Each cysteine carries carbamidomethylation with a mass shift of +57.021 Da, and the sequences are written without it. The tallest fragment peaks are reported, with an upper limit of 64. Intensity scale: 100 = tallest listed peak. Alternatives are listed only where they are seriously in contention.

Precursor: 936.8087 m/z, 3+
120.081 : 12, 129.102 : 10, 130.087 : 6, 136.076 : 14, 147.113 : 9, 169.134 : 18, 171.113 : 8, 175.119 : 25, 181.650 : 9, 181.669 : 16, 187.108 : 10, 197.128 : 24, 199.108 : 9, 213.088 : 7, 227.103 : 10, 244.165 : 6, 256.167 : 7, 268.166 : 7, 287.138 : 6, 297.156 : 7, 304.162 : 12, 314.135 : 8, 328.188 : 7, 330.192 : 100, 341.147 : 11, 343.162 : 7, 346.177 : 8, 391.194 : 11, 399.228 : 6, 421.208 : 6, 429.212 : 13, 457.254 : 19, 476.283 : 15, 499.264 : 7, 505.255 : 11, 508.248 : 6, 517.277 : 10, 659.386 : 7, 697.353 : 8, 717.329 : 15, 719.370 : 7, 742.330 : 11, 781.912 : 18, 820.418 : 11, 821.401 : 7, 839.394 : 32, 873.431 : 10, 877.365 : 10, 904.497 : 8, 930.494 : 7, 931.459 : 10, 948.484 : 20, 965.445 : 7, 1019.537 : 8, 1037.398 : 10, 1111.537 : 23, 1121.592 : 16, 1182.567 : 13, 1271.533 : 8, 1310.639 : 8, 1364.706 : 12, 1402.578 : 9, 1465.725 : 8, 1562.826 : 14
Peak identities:
- 175.12: y1
- 304.16: y2
- 391.19: y3
- 719.37: y6
- 820.42: y7
- 948.48: y8
- 1111.54: y9
- 1182.57: y10
- 1310.64: y11
- 171.11: b2
- 421.21: b4
- 930.49: b9
- 287.14: y2-NH3
- 268.17: int(PAV)
- 136.08: Y immonium
Interpretation: LGSYPAVLEPDSVVAQAYQTTQVSER (confidence 90%)
Modifications: none
Chemical formula: C123H194N32O43
Calculated monoisotopic mass: 2807.3978 Da
Precursor mass error: +2.3 ppm
Organism: Mycobacterium tuberculosis

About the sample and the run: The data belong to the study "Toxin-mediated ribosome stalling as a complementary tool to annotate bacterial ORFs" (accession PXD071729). Biological source: Mycobacterium tuberculosis H37Rv. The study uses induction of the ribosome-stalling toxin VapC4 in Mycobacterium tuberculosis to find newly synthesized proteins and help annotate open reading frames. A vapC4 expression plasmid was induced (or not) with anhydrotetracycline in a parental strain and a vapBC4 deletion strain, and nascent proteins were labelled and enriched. The proteins underwent trypsin digestion. Which instrument? Orbitrap Eclipse.